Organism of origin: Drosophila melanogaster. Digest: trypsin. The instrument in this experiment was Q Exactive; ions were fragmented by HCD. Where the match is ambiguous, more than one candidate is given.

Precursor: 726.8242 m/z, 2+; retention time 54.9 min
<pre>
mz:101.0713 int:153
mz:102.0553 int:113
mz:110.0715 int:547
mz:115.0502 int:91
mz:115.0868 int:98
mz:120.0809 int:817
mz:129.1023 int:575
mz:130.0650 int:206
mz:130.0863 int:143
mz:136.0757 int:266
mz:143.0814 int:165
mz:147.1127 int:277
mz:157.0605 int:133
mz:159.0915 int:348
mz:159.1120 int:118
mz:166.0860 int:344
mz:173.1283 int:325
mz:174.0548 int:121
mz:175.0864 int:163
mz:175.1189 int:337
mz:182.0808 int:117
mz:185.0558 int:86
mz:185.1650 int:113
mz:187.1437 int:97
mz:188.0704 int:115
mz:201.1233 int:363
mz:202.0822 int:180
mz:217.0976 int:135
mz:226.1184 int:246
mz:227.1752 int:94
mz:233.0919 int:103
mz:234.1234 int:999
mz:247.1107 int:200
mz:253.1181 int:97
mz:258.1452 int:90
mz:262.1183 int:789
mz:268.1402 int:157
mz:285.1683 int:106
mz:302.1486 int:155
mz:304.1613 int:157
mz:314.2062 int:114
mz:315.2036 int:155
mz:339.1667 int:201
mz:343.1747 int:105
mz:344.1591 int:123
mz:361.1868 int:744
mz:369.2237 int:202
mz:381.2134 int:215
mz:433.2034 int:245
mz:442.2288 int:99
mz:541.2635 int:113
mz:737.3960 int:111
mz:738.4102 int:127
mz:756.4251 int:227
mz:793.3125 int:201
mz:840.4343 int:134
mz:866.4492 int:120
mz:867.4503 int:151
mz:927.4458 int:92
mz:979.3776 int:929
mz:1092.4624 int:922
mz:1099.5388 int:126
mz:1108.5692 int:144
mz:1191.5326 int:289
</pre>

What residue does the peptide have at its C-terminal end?
Arginine [R].

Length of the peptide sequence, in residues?
The peptide is 12 residues long.

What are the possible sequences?
1. NFVIGENMDEER - very strong, 99%

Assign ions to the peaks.
y1 175.12, y2 304.16, y3 433.20, y6 793.31, y8 979.38, y9 1092.46, y10 1191.53, b2 262.12, b3 361.19, b3-H2O 343.17, b3-NH3 344.16, a2 234.12, imm E 102.06, imm F 120.08

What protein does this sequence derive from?
LD23187p (Dmel\CG6686, Q95TU2), residues 538 to 549; it is shared, with other genes numbering 1.

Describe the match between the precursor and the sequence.
Error -0.9 ppm vs. calculated m/z 726.8248.

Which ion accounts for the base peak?
At m/z 234.1234 the ion is a2, which denotes the first 2 residues (NF), charge 1+, minus CO.

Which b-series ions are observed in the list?
b2 and b3.